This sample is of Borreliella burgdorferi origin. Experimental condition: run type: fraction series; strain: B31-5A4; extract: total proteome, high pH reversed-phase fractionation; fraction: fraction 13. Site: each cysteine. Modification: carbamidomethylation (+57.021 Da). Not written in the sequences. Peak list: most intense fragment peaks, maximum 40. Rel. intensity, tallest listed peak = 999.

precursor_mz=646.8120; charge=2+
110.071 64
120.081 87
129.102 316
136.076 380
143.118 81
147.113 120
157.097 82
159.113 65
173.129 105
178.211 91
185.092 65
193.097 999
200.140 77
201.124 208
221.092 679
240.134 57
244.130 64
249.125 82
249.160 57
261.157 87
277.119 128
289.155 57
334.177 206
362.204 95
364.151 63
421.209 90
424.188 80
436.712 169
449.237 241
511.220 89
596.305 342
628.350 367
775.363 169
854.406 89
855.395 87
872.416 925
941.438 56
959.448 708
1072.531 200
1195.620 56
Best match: no peptide assigned
Precursor neutral mass: 1291.609 Da